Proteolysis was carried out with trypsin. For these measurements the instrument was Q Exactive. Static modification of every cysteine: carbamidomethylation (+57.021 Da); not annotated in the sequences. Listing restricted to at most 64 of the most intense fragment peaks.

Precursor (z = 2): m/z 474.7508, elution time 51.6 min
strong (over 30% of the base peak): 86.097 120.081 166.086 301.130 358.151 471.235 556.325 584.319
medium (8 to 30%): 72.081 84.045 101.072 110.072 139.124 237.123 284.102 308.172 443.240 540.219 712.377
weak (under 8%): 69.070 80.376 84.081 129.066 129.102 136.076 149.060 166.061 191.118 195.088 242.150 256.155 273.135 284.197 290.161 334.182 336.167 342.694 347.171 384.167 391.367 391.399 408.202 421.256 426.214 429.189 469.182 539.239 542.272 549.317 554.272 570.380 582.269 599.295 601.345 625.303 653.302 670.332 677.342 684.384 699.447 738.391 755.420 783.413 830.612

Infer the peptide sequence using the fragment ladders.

For the precursor at m/z 474.7508 in charge state 2+, the neutral mass is 947.487 Da.

Starting from a proton (1.007), the b series reads from the N-terminus:
b2 301.130: +300.123 = maybe H + Y, or N + W; order not shown
b3 358.151: +57.021 = G
b4 471.235: +113.084 = L/I
b5 584.319: +113.084 = L/I
b6 712.377: +128.058 = Q
b7 783.413: +71.036 = A
Whole peptide (MH+, less water) minus the last b ion: 147.07 = F

Reading, N- to C-terminus: [300.123]GLLQAF (unresolved stretches are given as masses). I and L are not distinguished.

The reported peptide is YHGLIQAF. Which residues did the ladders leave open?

300.123 Da is YH, whose residues add up to 300.122.
Total: 947.487 Da calculated, 947.487 Da from the precursor.

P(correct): 98%
Ion assignments:
84.045 Q-NH3 immonium
86.097 L/I immonium
101.072 Q immonium
110.072 H immonium
120.081 F immonium
136.076 Y immonium
166.086 y1
195.088 int HG
237.123 y2
242.150 int IQ
273.135 a2
284.197 int GLI
301.130 b2
308.172 int HGL
347.171 y3-H2O
358.151 b3
421.256 int HGLI
443.240 a4
471.235 b4
556.325 a5
584.319 b5
684.384 a6
712.377 b6
755.420 a7
783.413 b7